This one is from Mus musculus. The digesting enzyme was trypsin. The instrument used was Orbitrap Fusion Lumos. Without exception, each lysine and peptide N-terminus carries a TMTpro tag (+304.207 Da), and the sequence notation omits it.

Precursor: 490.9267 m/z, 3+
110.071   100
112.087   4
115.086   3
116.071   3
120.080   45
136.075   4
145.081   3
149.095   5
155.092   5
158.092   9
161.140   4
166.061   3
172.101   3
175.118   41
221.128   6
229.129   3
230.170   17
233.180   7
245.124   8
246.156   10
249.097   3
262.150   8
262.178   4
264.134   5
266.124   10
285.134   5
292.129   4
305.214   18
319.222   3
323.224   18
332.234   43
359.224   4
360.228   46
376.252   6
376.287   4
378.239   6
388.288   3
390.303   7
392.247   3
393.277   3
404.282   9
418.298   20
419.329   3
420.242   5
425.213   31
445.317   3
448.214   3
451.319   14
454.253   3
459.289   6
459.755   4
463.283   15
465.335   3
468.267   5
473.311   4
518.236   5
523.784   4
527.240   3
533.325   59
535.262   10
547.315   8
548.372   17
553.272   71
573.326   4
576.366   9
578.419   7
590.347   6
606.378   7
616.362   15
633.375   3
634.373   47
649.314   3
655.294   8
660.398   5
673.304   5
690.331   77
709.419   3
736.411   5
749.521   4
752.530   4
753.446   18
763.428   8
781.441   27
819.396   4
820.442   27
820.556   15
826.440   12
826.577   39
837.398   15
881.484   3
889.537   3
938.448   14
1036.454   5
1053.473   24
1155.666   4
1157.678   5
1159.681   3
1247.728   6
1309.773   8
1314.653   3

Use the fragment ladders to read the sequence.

Given a precursor m/z of 490.9267 and a charge of 3+, the neutral mass equals 1469.758 Da.

y ions in order from the C-terminus, measured from water plus a proton (19.018):
y1 175.118: +156.100 = R
y2 262.150: +87.032 = S
y3 425.213: +163.063 = Y
y4 553.272: +128.059 = Q
y5 690.331: +137.059 = H
y6 837.398: +147.067 = F
y7 938.448: +101.050 = T
y8 1053.473: +115.025 = D
Spacing between the final y ion and MH+: 417.29 = L/I with the terminal +304.21

Stepping through the b ions from the N-terminus, beginning from a proton (1.007):
b1 418.298: +417.291 = L/I with the terminal +304.21
b2 533.325: +115.027 = D
b3 634.373: +101.048 = T
b4 781.441: +147.068 = F

For the matched peptide, IDTFHQYSR, the calculated mass is 1469.759 Da. The masses do not tell L from I, so that choice is not read from the ladders.

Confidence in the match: 99%
Labelled peaks:
  110.071 H immonium
  112.087 R-NH3 immonium
  120.080 F immonium
  136.075 Y immonium
  158.092 y1-NH3
  175.118 y1
  245.124 y2-NH3
  262.150 y2
  264.134 int. QY-CO
  266.124 int. HQ
  285.134 int. FH
  292.129 int. QY
  305.214 whole tag
  390.303 a1
  418.298 b1
  425.213 y3
  459.755 b5^2+
  518.236 y8-H2O^2+
  523.784 b6^2+
  527.240 y8^2+
  533.325 b2
  535.262 y4-H2O
  553.272 y4
  606.378 a3
  616.362 b3-H2O
  634.373 b3
  673.304 y5-NH3
  690.331 y5
  753.446 a4
  763.428 b4-H2O
  781.441 b4
  819.396 y6-H2O
  837.398 y6
  938.448 y7
  1036.454 y8-NH3
  1053.473 y8